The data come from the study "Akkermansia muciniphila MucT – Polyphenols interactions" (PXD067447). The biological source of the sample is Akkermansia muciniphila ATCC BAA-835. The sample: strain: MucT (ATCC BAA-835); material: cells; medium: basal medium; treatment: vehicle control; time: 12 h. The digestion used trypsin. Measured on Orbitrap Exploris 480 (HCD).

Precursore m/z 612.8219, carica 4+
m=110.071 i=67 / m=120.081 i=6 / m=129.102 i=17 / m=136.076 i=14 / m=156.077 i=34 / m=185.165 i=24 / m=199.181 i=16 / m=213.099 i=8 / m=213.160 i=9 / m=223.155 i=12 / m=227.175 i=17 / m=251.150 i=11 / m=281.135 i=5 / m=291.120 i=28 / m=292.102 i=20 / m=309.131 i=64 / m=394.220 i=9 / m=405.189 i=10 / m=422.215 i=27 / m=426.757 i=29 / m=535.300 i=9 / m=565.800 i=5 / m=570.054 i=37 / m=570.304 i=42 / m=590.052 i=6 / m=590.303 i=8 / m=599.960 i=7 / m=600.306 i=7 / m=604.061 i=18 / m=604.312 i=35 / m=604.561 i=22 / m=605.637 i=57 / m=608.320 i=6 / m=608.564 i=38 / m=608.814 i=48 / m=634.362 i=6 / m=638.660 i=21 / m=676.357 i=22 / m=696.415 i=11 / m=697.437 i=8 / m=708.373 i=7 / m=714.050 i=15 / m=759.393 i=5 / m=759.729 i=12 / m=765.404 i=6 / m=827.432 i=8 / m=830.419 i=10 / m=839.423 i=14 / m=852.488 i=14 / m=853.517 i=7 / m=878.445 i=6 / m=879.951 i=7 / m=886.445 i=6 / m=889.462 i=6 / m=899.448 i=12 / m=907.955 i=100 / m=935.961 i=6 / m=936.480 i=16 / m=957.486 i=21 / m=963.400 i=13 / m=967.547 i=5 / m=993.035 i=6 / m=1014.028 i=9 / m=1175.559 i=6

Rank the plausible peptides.
GNHIIVPGRDMQYDGVLRLTGH - 99%

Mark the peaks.
| m/z | ion |
|---|---|
| 907.955 | y16++ |
| 110.071 | imm. H |
| 309.131 | b3 |
| 605.637 | y16+++ |
| 608.814 | precursor-NH3++++ isotope |
| 570.304 | y20++++ isotope |
| 608.564 | precursor-NH3++++ |
| 570.054 | y20++++ |
| 156.077 | y1 |
| 426.757 | y8++ |
| 291.120 | b3-H2O |
| 422.215 | b4 |
| 185.165 | IV-CO internal |
| 676.357 | y18+++ |
| 957.486 | y17++ |
| 638.660 | y17+++ |
| 292.102 | b3-NH3 |
| 227.175 | II internal |
| 199.181 | II-CO internal |
| 714.050 | y19+++ |
| 136.076 | imm. Y |
| 223.155 | HI-CO internal |
| 759.729 | y20+++ |
| 696.415 | y6 |
| 251.150 | HI internal |
| 405.189 | b4-NH3 |
| 1014.028 | y18++ |
| 394.220 | a4 |
| 213.160 | IV internal |
| 535.300 | b5 |
| 213.099 | y2 |
| 634.362 | b6 |
| 608.320 | precursor-H2O++++ |
| 281.135 | a3 |
| 565.800 | y10++ |